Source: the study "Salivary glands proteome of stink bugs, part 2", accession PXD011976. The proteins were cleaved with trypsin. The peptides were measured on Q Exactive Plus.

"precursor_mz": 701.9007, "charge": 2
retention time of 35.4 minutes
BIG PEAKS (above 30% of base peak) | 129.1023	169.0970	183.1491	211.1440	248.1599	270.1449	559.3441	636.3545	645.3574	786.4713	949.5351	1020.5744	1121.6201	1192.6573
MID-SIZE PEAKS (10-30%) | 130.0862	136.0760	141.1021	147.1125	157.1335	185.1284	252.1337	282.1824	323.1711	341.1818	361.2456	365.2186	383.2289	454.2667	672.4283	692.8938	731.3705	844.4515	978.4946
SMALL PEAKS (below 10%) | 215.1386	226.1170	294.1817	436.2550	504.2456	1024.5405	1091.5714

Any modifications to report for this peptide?
No modification to report.

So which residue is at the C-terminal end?
Lysine (K)

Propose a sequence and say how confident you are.
LPATAYNLPTITK
Assignment confidence: high

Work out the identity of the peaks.
559.34 y5, 645.36 y12^2, 1121.62 y10, 949.54 y8, 1192.66 y11, 183.15 a2, 211.14 b2, 1020.57 y9, 169.10 internal PA, 248.16 y2, 636.35 y12-H2O^2, 786.47 y7, 270.14 internal PAT, 129.10 y1-H2O, 141.10 internal PA-CO, 341.18 internal PATA, 147.11 y1, 672.43 y6, 282.18 b3, 252.13 internal PAT-H2O, 731.37 b7, 692.89 parent-H2O^2, 454.27 b5, 844.45 b8, 383.23 b4, 130.09 y1-NH3, 136.08 Imm-Y, 365.22 b4-H2O, 361.25 y3, 215.14 internal TI, 1024.54 b10-H2O, 436.26 b5-H2O, 504.25 internal PATAY

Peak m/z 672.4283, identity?
Assignment for m/z 672.4283: y6, i.e. the last 6 residues (LPTITK), charge 1+.

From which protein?
Uncharacterized protein (NEZAVI_LOCUS11039, A0A9P0MP64), residues 3152 to 3164.